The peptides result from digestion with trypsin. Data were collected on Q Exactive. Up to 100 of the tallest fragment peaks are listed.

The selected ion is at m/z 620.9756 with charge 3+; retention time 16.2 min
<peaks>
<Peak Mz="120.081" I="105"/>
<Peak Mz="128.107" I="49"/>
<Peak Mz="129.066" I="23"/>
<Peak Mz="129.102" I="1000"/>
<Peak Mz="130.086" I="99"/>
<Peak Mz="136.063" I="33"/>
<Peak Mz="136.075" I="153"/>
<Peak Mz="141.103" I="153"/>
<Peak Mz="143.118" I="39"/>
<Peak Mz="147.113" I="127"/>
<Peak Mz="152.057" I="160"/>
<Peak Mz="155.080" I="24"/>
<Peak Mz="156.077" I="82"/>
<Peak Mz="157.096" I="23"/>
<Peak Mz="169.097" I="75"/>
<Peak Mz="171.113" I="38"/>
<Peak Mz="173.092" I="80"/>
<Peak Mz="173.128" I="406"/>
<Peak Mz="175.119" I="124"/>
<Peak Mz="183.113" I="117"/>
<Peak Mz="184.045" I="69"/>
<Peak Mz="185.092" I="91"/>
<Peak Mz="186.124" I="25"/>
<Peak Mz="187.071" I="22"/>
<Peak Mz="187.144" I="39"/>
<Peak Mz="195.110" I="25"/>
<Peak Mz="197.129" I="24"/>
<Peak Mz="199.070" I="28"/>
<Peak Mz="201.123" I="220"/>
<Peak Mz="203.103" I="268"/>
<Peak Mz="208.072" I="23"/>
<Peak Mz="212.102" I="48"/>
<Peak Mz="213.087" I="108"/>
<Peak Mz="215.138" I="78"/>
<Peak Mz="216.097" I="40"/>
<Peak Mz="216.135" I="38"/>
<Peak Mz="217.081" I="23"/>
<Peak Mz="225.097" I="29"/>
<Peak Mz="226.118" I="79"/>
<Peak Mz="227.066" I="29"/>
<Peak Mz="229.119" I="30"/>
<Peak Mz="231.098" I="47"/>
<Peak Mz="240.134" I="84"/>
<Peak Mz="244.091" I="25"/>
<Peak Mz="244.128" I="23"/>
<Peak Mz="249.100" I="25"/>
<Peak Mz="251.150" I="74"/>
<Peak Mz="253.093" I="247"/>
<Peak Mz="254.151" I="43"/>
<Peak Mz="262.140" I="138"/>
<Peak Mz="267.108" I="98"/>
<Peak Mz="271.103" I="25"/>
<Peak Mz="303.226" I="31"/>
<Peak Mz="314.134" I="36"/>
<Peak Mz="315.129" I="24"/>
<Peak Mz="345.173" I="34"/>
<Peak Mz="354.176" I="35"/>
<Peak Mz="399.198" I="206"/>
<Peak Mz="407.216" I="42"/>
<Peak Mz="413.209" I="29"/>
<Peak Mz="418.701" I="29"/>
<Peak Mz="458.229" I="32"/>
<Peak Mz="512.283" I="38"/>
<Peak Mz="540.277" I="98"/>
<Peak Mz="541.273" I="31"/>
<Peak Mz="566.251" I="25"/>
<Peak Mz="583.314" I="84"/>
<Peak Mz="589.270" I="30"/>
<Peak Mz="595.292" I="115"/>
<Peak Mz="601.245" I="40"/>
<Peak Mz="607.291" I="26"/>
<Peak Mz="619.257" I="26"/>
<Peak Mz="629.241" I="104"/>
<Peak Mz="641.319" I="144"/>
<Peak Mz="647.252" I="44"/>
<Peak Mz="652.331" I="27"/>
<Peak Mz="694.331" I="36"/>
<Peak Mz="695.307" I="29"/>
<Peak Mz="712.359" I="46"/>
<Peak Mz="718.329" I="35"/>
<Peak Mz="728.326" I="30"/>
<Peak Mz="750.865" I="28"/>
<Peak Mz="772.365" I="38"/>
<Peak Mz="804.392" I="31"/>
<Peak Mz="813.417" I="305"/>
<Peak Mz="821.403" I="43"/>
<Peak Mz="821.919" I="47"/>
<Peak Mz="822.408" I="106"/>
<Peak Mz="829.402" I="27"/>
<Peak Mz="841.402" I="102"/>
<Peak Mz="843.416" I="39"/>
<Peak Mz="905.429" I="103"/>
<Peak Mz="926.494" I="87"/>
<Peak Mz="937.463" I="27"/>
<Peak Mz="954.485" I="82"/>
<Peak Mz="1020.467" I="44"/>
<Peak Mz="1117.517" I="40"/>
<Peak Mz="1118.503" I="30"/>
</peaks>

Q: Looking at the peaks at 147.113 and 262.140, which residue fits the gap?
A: A difference of 115.027 is observed; it matches aspartate (D), residue mass 115.027.

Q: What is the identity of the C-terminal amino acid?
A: Residue: lysine (K).

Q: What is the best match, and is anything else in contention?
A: APNKEHTEIEEALHDK - 0.99

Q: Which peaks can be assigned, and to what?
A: y1-H2O at 129.102; y3 at 399.198; a2 at 141.103; y2 at 262.140; y1 at 147.113; y7 at 841.402; y1-NH3 at 130.086; b5 at 540.277; y5 at 583.314; y8 at 954.485; b2 at 169.097; y6 at 712.359; y4 at 512.283; y8-NH3 at 937.463; y2-H2O at 244.128

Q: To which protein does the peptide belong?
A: Phosphoenolpyruvate carboxykinase (ATP) (CC77DRAFT_1021809, A0A177DHI6, Alternaria alternata), residues 68 to 83; the same sequence is also encoded elsewhere (other genes: 1).